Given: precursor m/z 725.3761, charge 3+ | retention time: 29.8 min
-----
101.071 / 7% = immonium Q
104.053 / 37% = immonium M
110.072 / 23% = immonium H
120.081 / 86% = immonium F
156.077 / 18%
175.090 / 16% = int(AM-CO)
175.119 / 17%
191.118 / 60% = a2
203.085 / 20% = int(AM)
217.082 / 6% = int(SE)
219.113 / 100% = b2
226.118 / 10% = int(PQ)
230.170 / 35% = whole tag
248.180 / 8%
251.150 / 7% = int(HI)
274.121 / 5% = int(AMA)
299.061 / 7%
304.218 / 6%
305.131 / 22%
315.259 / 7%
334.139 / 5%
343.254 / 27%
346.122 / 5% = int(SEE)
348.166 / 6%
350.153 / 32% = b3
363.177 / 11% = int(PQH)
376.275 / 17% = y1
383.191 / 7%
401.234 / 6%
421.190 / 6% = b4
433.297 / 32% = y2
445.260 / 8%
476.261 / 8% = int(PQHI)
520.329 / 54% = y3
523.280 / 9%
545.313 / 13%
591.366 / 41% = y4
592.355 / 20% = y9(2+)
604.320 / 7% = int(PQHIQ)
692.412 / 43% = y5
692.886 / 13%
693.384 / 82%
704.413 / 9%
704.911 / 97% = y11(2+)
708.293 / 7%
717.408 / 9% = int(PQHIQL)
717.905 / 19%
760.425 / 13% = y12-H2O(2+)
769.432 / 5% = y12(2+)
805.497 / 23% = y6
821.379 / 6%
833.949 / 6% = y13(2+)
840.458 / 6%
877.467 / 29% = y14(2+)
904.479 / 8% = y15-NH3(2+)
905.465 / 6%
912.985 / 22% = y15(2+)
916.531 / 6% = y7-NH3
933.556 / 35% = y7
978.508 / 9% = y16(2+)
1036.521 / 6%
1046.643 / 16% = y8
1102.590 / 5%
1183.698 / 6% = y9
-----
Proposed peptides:
  FAMASEEPQHIQLTASGK[+229.1629] | 0.99
Elemental formula: C92[13C]4H153N24[15N]O30S | Calculated mass: 2173.1040 Da | Explained intensity: 75% | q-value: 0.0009 | Protein's organism: Oceanidesulfovibrio marinus | Precursor neutral mass: 2173.106 Da

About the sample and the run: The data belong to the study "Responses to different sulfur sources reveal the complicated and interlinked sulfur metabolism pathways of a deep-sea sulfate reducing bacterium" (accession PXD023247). This one is from Oceanidesulfovibrio marinus. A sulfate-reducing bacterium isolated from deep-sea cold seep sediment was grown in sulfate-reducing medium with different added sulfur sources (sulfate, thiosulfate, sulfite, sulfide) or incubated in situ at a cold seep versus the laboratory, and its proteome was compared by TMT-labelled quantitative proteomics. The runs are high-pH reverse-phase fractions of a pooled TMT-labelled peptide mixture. Sample details: run type: fraction series; strain: CS1; material: cells. The digestion used trypsin. These are HCD spectra acquired on Q Exactive Plus.